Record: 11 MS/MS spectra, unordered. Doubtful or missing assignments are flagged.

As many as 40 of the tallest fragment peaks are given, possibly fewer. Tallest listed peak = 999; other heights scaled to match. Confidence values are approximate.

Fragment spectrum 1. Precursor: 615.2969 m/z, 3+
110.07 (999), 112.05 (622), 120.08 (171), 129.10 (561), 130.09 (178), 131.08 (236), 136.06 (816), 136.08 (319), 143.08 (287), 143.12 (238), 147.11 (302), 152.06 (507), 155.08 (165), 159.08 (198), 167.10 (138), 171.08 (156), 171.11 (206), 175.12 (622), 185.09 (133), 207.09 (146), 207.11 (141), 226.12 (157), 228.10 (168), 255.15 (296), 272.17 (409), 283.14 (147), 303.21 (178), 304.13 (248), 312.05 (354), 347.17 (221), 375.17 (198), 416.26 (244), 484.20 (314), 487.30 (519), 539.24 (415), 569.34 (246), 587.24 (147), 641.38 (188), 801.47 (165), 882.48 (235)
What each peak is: 175.12 (y1 +R); 416.26 (y3 +LQ); 487.30 (y4 +A); 641.38 (y6 +PG); 882.48 (y9 +PGS)
What it could be:
1) NRPTS(+79.97)PQTPGSPGALQR	very low
2) NRPTSPQT(+79.97)PGSPGALQR	very low
3) NRPT(+79.97)SPQTPGSPGALQR	very low

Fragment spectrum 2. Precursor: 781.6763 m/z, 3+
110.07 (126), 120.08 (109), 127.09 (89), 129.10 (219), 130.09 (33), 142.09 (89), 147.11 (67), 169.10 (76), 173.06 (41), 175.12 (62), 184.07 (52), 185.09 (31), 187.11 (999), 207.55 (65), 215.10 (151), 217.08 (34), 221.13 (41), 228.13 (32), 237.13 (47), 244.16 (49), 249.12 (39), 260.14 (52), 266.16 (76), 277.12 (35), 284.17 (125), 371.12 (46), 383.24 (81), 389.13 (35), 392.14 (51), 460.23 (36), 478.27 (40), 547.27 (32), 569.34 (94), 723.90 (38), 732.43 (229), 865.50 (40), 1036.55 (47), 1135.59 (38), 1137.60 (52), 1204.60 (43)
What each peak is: 147.11 (y1 +K); 284.17 (y2 +H); 383.24 (y3 +V); 569.34 (y5 +SV); 215.10 (b2 +DV); 129.10 (y1-H2O); 130.09 (y1-NH3); 266.16 (y2-H2O); 865.50 (y9-H3PO4); 1036.55 (y11-H3PO4); 1137.60 (y12-H3PO4); 187.11 (a2); 173.06 (int(GD)); 217.08 (int(DT)); 221.13 (int(TF-CO)); 237.13 (int(VH)); 249.12 (int(TF)); 277.12 (int(FE)); 389.13 (int(GDDT)); 392.14 (int(FED)); 110.07 (immonium H); 120.08 (immonium F)
What it could be:
1) DVGDDTFEDLTGNGS(+79.97)AVSVVHK at M+1	fairly high
Protein: non-specific serine/threonine protein kinase (dbf2, Q7SFS8) | Taxon: Neurospora crassa | Order not fixed by the main ion series: D1-V2, G3-V17, S18-V19

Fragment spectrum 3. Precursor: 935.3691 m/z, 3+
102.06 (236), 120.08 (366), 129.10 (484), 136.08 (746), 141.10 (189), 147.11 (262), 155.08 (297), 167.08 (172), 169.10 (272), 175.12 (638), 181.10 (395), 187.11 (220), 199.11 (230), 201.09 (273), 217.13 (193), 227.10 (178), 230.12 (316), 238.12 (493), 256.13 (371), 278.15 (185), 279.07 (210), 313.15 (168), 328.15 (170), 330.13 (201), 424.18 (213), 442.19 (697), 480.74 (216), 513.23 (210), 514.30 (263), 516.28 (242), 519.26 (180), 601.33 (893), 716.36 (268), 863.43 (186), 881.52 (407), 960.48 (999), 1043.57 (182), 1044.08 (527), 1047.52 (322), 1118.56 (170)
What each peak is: 175.12 (y1 +R); 514.30 (y4 +PLE); 601.33 (y5 +S); 716.36 (y6 +D); 863.43 (y7 +F); 960.48 (y8 +P); 480.74 (y8^2); 1047.52 (y9 +S); 1118.56 (y10 +A); 230.12 (b2 +TQ); 313.15 (b3-H2O); 442.19 (b4-H2O); 513.23 (b5-H2O); 155.08 (int(PG)); 201.09 (int(EA)); 238.12 (int(ASP-H2O)); 256.13 (int(ASP)); 102.06 (immonium E); 120.08 (immonium F); 136.08 (immonium Y)
What it could be:
1) TQTEATSDS(+79.97)YPGT(+79.97)ADASPFDSPLER at M+1	very low
2) TQT(+79.97)EATSDS(+79.97)YPGTADASPFDSPLER at M+1	very low
3) TQT(+79.97)EATSDSYPGT(+79.97)ADASPFDSPLER at M+1	very low
4) TQTEATS(+79.97)DSYPGT(+79.97)ADASPFDSPLER at M+1	very low

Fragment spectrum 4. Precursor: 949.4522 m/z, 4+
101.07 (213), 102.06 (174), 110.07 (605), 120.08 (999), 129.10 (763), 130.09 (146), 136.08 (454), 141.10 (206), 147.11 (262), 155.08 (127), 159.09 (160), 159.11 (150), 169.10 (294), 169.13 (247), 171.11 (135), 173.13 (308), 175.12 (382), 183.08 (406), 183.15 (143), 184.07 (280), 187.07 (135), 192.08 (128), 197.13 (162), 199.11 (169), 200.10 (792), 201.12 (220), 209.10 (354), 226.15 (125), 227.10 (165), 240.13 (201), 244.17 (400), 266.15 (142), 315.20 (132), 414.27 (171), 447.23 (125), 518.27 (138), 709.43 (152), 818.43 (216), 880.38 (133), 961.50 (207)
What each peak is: 147.11 (y1 +K); 244.17 (y2 +P); 315.20 (y3 +A); 961.50 (y25^3); 200.10 (b2 +AQ); 129.10 (y1-H2O); 130.09 (y1-NH3); 226.15 (y2-H2O); 183.08 (b2-NH3); 141.10 (int(AP-CO)); 169.10 (int(AP)); 169.13 (int(PV-CO)); 197.13 (int(PV)); 199.11 (int(PE-CO)); 209.10 (int(HA)); 227.10 (int(PE)); 101.07 (immonium Q); 102.06 (immonium E); 110.07 (immonium H); 120.08 (immonium F); 136.08 (immonium Y)
What it could be:
1) AQFDSS(+79.97)PVPESYHQQQLALTDHQQLLTHAQAPK at M+1	very low
2) AQFDSSPVPESYHQQQLALTDHQQLLT(+79.97)HAQAPK at M+1	very low
3) AQFDS(+79.97)SPVPESYHQQQLALTDHQQLLTHAQAPK at M+1	very low

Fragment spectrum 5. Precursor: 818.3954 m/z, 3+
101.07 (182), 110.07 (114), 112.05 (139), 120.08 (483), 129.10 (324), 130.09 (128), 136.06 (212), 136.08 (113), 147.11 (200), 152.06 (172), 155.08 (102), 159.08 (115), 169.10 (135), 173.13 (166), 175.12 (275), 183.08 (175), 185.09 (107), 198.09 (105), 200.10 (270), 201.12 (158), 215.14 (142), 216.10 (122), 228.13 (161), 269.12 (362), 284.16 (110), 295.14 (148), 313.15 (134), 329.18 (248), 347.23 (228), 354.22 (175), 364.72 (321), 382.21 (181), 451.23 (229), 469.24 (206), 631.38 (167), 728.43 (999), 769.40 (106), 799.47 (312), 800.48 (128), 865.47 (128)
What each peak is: 147.11 (y1 +K); 347.23 (y3 +SI); 631.38 (y7); 728.43 (y8 +P); 364.72 (y8^2); 799.47 (y9 +A); 228.13 (b3 +GGI); 329.18 (b4 +T); 129.10 (y1-H2O); 130.09 (y1-NH3); 469.24 (b6-H2O); 198.09 (int(GTG-H2O)); 216.10 (int(GTG)); 269.12 (int(PGGG)); 295.14 (int(PSQ-H2O)); 313.15 (int(PSQ)); 382.21 (int(PGGGI)); 101.07 (immonium Q)
What it could be:
1) GGITGTGEGQT(+79.97)PSQSTLAPGGGISIK at M+2	very low
2) GGITGTGEGQTPSQS(+79.97)TLAPGGGISIK at M+2	very low
3) GGITGTGEGQTPSQST(+79.97)LAPGGGISIK at M+2	very low
4) GGITGTGEGQTPS(+79.97)QSTLAPGGGISIK at M+2	very low

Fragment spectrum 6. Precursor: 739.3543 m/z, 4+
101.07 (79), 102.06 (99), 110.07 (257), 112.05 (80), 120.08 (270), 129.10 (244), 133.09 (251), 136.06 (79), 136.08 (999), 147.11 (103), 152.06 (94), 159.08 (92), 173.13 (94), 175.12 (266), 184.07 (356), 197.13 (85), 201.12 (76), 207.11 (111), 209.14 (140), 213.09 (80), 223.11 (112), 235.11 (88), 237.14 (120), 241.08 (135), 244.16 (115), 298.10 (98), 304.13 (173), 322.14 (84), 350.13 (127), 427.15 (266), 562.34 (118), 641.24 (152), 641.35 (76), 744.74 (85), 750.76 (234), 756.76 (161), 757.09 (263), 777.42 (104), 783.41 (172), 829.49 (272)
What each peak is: 175.12 (y1 +R); 562.34 (y10^2); 829.49 (y16^2); 159.08 (b2 +AS); 322.14 (b3 +Y); 304.13 (b3-H2O); 350.13 (int(YAD)); 136.08 (immonium Y)
What it could be:
1) ASYADPGS(+79.97)GRSS(+79.97)PGPLAVPSRPVTPTLR at M+1	very low
2) ASYADPGSGRS(+79.97)S(+79.97)PGPLAVPSRPVTPTLR at M+1	very low
3) ASYADPGS(+79.97)GRS(+79.97)SPGPLAVPSRPVTPTLR at M+1	very low

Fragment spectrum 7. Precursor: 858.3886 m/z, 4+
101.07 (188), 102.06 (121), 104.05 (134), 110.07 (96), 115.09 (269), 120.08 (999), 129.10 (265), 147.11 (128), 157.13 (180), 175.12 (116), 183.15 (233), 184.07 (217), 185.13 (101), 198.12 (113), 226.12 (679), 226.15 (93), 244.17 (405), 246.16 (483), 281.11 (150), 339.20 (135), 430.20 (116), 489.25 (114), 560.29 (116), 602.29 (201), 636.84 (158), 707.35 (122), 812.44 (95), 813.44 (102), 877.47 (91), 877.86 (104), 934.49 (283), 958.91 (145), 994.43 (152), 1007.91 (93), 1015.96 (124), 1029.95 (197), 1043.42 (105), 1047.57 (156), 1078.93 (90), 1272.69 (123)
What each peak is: 147.11 (y1 +K); 244.17 (y2 +P); 489.25 (y5 +GGM); 560.29 (y6 +A); 707.35 (y7 +F); 877.47 (y9 +GL); 934.49 (y10 +G); 1047.57 (y11 +L); 1272.69 (y13 +PQ); 636.84 (y13^2); 430.20 (b4); 877.86 (b17^2); 1007.91 (b19^2 +ME); 1043.42 (b20^2 +A); 1078.93 (b21^2 +A); 129.10 (y1-H2O); 226.15 (y2-H2O); 958.91 (b19-H3PO4^2); 994.43 (b20-H3PO4^2); 1029.95 (b21-H3PO4^2); 198.12 (int(PQ-CO)); 226.12 (int(PQ)); 339.20 (int(PQL)); 101.07 (immonium Q); 102.06 (immonium E); 104.05 (immonium M); 120.08 (immonium F)
What it could be:
1) ARSDS(+79.97)DVADRNQGGSTGMEAAPQLGGLFAGGMPK at M+2	low
2) ARSDSDVADRNQGGS(+79.97)TGMEAAPQLGGLFAGGMPK at M+2	very low
3) ARSDSDVADRNQGGST(+79.97)GMEAAPQLGGLFAGGMPK at M+2	very low
Protein: WH2 domain-containing protein (NCU03089, Q7SCZ7) | Taxon: Neurospora crassa

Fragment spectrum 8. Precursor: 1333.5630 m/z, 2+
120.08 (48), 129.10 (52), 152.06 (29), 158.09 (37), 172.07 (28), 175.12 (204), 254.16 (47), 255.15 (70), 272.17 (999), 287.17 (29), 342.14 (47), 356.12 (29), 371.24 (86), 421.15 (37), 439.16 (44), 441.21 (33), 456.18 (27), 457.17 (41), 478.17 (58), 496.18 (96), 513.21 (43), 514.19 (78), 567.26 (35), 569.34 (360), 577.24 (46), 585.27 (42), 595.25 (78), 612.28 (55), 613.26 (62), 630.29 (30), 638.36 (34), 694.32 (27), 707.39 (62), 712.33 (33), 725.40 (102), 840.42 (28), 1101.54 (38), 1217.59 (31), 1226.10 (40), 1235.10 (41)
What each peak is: 175.12 (y1 +R); 272.17 (y2 +P); 371.24 (y3 +V); 569.34 (y5 +PT); 172.07 (b2 +NG); 630.29 (b8); 158.09 (y1-NH3); 254.16 (y2-H2O); 255.15 (y2-NH3); 638.36 (y6-H3PO4); 725.40 (y7-H3PO4); 840.42 (y8-H3PO4); 1101.54 (y10-H3PO4); 356.12 (b5-NH3); 456.18 (b6-H2O); 457.17 (b6-NH3); 513.21 (b7-H2O); 514.19 (b7-NH3); 612.28 (b8-H2O); 613.26 (b8-NH3); 712.33 (b9-NH3); 120.08 (immonium F)
What it could be:
1) NGSGGTGVVDEETFDNFDSS(+79.97)PTVPR at M+2	fairly high
Protein: Phosphopantothenate-cysteine ligase (NCU09090, V5IRB7) | Taxon: Neurospora crassa | Order not fixed by the main ion series: N1-G2, S3-V8, V9-S20, P21-T22

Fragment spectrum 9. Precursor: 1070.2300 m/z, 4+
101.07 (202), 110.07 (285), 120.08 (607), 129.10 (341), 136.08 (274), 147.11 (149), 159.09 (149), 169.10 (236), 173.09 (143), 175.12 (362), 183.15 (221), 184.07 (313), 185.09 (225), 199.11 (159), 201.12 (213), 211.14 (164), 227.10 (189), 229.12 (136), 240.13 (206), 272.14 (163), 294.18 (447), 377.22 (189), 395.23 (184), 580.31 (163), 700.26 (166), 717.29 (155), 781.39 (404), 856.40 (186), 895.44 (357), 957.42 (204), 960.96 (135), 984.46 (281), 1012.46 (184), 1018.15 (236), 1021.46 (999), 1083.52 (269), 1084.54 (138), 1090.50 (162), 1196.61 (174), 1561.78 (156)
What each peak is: 175.12 (y1 +R); 856.40 (y7); 984.46 (y8 +Q); 1083.52 (y9 +V); 1196.61 (y10 +L); 1561.78 (y13 +PMH); 781.39 (y13^2); 895.44 (y15^2 +PM); 960.96 (y16^2 +M); 1090.50 (y18^2 +MQ); 717.29 (b8-H3PO4); 294.18 (int(PPV)); 395.23 (int(TPPV)); 580.31 (int(PPVTAN)); 101.07 (immonium Q); 110.07 (immonium H); 120.08 (immonium F); 136.08 (immonium Y)
What it could be:
1) NGSNGFAS(+79.97)PLTTPPVTANYQMQMPMPMHLVQSQSNHQR at M+1	very low
2) NGS(+79.97)NGFASPLTTPPVTAN(+0.98)YQMQMPMPMHLVQSQSNHQR	very low
3) NGS(+79.97)N(+0.98)GFASPLTTPPVTANYQMQMPMPMHLVQSQSNHQR	very low
4) NGSNGFASPLTT(+79.97)PPVTANYQMQMPMPMHLVQSQSNHQR at M+1	very low

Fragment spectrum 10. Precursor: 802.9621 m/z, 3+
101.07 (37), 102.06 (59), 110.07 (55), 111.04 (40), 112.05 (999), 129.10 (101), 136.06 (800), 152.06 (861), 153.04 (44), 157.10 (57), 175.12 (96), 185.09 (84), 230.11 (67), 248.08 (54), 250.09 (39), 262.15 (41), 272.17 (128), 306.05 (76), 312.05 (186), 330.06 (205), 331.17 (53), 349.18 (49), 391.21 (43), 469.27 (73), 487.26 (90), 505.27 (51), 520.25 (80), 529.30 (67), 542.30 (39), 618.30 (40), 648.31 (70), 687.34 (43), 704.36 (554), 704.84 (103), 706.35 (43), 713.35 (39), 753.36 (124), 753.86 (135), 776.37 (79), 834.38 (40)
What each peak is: 175.12 (y1 +R); 262.15 (y2 +S); 349.18 (y3 +S); 505.27 (y5 +GV); 391.21 (b3 +RYA); 520.25 (b4 +E); 648.31 (b5 +Q); 776.37 (b6 +Q); 331.17 (y3-H2O); 487.26 (y5-H2O); 618.30 (y6-H2O); 834.38 (y8-H3PO4); 101.07 (immonium Q); 102.06 (immonium E)
What it could be:
1) RYAEQQGS(+79.97)DDEDES(+79.97)MGVSSR at M+1	medium
2) RYAEQQGS(+79.97)DDEDESMGVS(+79.97)SR at M+1	very low
Protein: Casein kinase II subunit beta-1 (ckb-1, Q8TG12) | Taxon: Neurospora crassa

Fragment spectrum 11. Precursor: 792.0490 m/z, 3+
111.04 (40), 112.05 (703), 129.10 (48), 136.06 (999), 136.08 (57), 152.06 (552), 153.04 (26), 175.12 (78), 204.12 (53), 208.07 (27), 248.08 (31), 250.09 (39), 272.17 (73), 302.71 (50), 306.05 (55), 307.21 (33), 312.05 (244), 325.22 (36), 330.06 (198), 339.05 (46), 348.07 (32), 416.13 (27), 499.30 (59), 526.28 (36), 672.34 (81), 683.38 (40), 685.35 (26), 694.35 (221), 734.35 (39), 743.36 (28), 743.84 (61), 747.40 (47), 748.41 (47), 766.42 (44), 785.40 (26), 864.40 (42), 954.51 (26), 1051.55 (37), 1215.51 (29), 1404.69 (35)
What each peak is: 175.12 (y1 +R); 499.30 (y4 +PVQ); 864.40 (y7 +PTS(+79.97)); 325.22 (b3 +KPV); 766.42 (y7-H3PO4); 307.21 (b3-H2O)
What it could be:
1) KPVPEKVEESEEQPTS(+79.97)PVQR at M+1	low
2) KPVPEKVEESEEQPT(+79.97)SPVQR at M+1	very low

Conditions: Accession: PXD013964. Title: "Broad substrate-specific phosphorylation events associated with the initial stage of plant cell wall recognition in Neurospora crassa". Sample origin: Neurospora crassa. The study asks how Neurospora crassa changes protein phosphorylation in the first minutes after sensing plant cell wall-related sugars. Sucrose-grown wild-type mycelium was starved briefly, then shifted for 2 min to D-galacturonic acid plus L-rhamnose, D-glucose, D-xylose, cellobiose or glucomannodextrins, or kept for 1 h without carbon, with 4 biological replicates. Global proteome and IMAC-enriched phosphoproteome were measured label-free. Protein cleavage by trypsin. Data acquired on Q Exactive.